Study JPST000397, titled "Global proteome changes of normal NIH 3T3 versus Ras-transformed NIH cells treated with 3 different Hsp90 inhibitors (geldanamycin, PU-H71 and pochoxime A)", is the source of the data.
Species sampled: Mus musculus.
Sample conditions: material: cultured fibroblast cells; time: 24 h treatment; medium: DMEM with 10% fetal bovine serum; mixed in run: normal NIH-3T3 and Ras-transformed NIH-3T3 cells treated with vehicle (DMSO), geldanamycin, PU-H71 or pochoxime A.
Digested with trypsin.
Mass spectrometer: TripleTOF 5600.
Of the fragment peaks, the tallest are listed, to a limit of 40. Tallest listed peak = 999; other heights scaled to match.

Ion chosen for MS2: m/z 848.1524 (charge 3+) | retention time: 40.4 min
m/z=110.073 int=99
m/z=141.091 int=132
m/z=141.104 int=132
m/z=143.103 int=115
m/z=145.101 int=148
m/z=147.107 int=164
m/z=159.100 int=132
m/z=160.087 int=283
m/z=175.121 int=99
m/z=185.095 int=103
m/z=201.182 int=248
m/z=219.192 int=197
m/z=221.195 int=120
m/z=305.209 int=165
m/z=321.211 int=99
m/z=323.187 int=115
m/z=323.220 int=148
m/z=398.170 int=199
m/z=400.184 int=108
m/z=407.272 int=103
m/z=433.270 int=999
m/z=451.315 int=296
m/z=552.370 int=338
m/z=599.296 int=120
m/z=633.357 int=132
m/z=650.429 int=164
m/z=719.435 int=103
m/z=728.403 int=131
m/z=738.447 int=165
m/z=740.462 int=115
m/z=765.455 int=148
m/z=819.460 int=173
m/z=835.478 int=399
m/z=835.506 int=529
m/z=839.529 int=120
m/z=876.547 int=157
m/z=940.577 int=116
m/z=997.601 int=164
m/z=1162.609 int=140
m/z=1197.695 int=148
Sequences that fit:
#1 (+304.21)-QPPLVTGISPNEGIPWTK(+304.21) (confidence 0.99)
Modified residues: an iTRAQ 8-plex tag on the N-terminus and an iTRAQ 8-plex tag on K18
Molecular formula: C103[13C]14H188N28[15N]2O32
Calculated mass: 2541.4416 Da
Error: -2.5 ppm
Matched intensity: 40%
Ion assignments: 398.17 int. PNEG, 433.27 b1, 451.32 y1, 552.37 y2, 738.45 y3, 740.46 b4, 835.51 y4, 839.53 b5, 940.58 b6, 997.60 b7